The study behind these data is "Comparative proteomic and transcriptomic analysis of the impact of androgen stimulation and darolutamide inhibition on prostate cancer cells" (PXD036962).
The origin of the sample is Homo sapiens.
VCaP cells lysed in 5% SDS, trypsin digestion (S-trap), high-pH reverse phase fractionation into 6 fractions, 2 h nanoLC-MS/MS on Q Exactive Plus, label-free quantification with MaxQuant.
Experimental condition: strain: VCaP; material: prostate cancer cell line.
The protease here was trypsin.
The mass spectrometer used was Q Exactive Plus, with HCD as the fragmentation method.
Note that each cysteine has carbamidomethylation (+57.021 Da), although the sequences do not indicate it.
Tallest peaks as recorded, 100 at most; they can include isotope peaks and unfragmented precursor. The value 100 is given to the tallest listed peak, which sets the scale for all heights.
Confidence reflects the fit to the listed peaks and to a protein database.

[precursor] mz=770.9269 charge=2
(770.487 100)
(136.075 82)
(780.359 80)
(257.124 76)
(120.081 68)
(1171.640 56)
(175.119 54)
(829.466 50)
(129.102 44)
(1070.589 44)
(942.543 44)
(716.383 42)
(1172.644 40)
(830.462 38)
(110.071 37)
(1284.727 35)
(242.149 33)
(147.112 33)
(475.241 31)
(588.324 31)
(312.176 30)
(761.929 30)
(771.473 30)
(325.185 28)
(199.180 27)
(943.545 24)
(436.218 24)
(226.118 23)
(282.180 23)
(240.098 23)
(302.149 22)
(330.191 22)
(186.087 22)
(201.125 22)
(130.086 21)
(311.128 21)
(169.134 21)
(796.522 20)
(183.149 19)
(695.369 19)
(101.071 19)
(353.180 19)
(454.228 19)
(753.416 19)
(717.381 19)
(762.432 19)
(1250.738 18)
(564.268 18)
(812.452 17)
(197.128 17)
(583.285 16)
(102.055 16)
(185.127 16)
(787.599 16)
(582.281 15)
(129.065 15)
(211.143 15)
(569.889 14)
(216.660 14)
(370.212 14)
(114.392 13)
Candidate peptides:
  QGALTQLIQLYHR [90%]
Molecular formula: C69H113N21O19
Theoretical neutral mass: 1539.8522 Da
Precursor error: -8.4 ppm
Bonds covered: 10 of 12
Protein: Vacuolar protein sorting-associated protein 52 homolog (VPS52, Q8N1B4)
Protein's organism: Homo sapiens
Residues whose order the peaks leave open: Q1-G2, T5-Q6
Ion assignments: [(175.119, "y1"), (312.176, "y2"), (475.241, "y3"), (588.324, "y4"), (716.383, "y5"), (829.466, "y6"), (942.543, "y7"), (1284.727, "y10"), (186.087, "b2"), (257.124, "b3"), (370.212, "b4"), (240.098, "b3-NH3"), (353.180, "b4-NH3"), (454.228, "b5-NH3"), (582.281, "b6-NH3"), (695.369, "b7-NH3"), (101.071, "a1"), (761.929, "prec-H2O++"), (129.065, "internal-GA"), (185.127, "internal-AL"), (242.149, "internal-QL"), (110.071, "imm. H"), (136.075, "imm. Y"), (717.381, "y5 M+1"), (762.432, "prec-H2O++ M+1"), (830.462, "y6 M+1"), (943.545, "y7 M+1")]